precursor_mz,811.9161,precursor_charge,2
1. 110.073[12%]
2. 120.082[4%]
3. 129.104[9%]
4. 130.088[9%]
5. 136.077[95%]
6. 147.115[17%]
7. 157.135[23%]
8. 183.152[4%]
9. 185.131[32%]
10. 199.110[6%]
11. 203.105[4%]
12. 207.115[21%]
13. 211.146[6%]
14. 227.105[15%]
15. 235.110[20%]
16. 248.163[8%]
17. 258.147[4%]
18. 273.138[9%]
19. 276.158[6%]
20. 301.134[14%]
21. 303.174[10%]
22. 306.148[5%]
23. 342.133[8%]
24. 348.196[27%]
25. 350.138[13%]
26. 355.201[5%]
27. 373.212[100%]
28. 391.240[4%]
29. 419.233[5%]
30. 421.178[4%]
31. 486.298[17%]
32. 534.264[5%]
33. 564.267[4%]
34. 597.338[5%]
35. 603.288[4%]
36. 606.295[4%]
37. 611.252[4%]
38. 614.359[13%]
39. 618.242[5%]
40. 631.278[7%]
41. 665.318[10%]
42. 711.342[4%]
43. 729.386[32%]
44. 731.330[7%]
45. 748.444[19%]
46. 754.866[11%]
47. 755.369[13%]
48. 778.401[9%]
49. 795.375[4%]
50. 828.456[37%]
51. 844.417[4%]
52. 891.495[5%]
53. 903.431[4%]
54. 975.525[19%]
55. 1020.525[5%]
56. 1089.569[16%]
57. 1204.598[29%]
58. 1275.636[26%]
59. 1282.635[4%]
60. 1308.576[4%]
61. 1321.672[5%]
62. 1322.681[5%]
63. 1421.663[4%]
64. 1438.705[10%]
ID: LAYADNFVDQLPEK
Match probability: 99%
Modifications: none; Chemical formula: C74H111N17O24; Precursor error: +11.6 ppm; Matched intensity: 79%; Cleavages seen: 13 of 13; Order taken from the database: none
Peaks accounted for: {"120.082": "immonium F", "129.104": "y1-H2O", "130.088": "y1-NH3", "136.077": "immonium Y", "147.115": "y1", "157.135": "a2", "183.152": "internal LP-CO", "185.131": "b2", "199.110": "internal PE-CO", "207.115": "internal AY-CO", "211.146": "internal LP", "227.105": "internal PE", "235.110": "internal AY", "258.147": "y2-H2O", "276.158": "y2", "306.148": "internal AYA", "348.196": "b3", "350.138": "internal YAD", "355.201": "y3-H2O", "373.212": "y3", "391.240": "a4", "419.233": "b4", "421.178": "internal AYAD", "486.298": "y4", "534.264": "b5", "614.359": "y5", "631.278": "b6-NH3", "711.342": "y12-NH3^2+", "729.386": "y6", "755.369": "y13^2+", "795.375": "b7", "828.456": "y7", "975.525": "y8", "1089.569": "y9", "1204.598": "y10", "1275.636": "y11", "1421.663": "y12-NH3", "1438.705": "y12"}

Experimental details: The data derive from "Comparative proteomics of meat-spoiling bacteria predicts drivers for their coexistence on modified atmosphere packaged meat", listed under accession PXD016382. Experimental condition: material: bacterial cells; medium: meat simulation medium; time: exponential growth phase. Enzymatic digestion was performed using trypsin. Instrument: Q Exactive HF-X (fragmentation by HCD).